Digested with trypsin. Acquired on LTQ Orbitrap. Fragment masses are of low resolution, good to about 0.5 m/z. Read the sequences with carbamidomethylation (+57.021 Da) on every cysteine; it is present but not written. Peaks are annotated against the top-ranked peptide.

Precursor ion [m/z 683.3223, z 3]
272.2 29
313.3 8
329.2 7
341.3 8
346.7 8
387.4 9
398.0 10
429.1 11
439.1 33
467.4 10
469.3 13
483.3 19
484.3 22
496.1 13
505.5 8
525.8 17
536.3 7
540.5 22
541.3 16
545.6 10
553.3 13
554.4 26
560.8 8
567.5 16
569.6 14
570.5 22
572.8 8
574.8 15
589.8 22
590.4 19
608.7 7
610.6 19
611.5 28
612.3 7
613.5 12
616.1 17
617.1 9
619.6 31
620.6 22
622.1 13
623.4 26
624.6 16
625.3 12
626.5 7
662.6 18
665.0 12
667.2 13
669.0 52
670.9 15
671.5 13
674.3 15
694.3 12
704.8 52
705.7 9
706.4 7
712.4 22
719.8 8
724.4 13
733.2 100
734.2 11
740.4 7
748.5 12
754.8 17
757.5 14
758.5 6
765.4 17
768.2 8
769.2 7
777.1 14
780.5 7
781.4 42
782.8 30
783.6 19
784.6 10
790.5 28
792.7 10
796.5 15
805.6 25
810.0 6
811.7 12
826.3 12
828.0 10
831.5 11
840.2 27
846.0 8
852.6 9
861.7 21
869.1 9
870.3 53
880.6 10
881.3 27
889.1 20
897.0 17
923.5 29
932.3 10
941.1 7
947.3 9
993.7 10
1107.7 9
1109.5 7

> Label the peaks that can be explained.
272.2: y2, 439.1: y3, 496.1: y4, 553.3: y5, 667.2: y7, 724.4: y8, 781.4: y9, 554.4: y13(2+), 669.0: y16(2+), 704.8: y17(2+), 754.8: y18(2+), 790.5: y19(2+), 897.0: y22(2+), 469.3: b6, 540.5: b7, 712.4: b9, 870.3: b11, 1109.5: b14, 719.8: b19(2+), 748.5: b20(2+), 805.6: b22(2+), 341.3: y3-H3PO4, 536.3: y5-NH3, 765.4: b10-H2O, 589.8: y14(2+) or b15-H2O(2+), 777.1: b21(2+) or y20-H3PO4(2+)

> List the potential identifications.
ALAAAAATAASAPASAGGGGGGS(+79.97)PR
Estimated confidence: 0.99

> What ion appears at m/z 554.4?
m/z 554.4 is y13(2+): the last 13 residues (PASAGGGGGGSPR), charge 2+.